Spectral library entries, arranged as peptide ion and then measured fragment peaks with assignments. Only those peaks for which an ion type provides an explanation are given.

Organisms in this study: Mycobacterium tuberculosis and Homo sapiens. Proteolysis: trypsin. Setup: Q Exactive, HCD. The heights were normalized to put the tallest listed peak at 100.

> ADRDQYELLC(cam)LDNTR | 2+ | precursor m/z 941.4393
101.071; 7 = Q immonium,
112.087; 12 = R-NH3 immonium,
133.043; 9 = C(cam) immonium,
136.075; 7 = Y immonium,
158.092; 10 = y1-NH3,
175.118; 43 = y1,
187.071; 6 = b2,
216.097; 6 = internal NT,
246.126; 6 = internal LC(cam)-CO,
259.141; 7 = y2-NH3,
272.136; 7 = internal DR,
274.121; 8 = internal LC(cam),
276.166; 9 = y2,
326.146; 6 = b3-NH3,
343.172; 13 = b3,
373.182; 15 = y3-NH3,
390.208; 100 = y3,
441.170; 8 = b4-NH3,
458.198; 33 = b4,
488.211; 6 = y4-NH3,
505.236; 9 = y4,
586.251; 6 = b5,
618.318; 10 = y5,
749.318; 6 = b6,
761.323; 6 = y6-NH3,
778.347; 22 = y6,
839.898; 12 = y13-NH3++,
848.407; 86 = y13++,
850.365; 7 = a7,
878.360; 25 = b7,
891.432; 24 = y7,
897.408; 6 = y14-NH3++,
932.435; 16 = prec-H2O++,
932.928; 25 = prec-NH3++,
991.443; 17 = b8,
1004.515; 29 = y8,
1076.538; 18 = a9,
1104.530; 19 = b9,
1133.559; 19 = y9,
1264.557; 8 = b10,
1296.627; 19 = y10,
1407.651; 8 = y11-NH3,
1424.681; 17 = y11,
1492.669; 46 = b12,
1539.695; 10 = y12
Confidence in the match: 99%